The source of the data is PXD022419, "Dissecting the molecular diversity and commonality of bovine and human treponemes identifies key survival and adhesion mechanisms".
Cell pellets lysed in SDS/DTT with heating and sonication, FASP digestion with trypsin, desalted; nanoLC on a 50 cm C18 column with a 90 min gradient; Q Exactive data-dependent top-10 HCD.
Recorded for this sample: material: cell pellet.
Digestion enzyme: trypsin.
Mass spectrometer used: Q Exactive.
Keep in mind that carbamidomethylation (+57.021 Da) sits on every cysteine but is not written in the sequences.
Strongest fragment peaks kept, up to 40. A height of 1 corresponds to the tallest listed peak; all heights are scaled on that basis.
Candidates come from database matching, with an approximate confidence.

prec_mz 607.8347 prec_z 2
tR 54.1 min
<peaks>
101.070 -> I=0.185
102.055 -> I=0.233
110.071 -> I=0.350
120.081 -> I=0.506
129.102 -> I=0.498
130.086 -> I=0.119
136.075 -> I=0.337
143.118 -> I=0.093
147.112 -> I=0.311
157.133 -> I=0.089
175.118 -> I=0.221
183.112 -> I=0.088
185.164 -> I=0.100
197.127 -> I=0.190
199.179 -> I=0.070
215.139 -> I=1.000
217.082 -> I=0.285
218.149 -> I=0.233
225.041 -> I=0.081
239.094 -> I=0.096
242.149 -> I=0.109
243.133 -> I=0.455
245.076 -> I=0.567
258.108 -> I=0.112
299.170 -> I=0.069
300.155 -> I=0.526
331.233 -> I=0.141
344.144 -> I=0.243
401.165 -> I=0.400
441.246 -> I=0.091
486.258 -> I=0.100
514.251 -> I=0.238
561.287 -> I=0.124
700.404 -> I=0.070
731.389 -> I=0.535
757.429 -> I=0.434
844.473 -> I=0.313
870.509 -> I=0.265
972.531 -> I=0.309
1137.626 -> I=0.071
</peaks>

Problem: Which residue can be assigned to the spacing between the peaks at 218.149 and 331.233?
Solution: The peaks are 113.084 apart, matching leucine or isoleucine (L/I) with residue mass 113.084.

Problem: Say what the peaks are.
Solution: E immonium at 102.055; y1-H2O at 129.102; y1-NH3 at 130.086; y1 at 147.112; a2 at 215.139; y2 at 218.149; int(GAL) at 242.149; b2 at 243.133; int(EGA) at 258.108; int(GALG) at 299.170; b3 at 300.155; y3 at 331.233; int(IDD) at 344.144; int(GIDD) at 401.165; y5 at 561.287; y7 at 731.389; y8 at 844.473; y10 at 972.531

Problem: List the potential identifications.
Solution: LEGALGIDDIAK
Posterior probability: 99%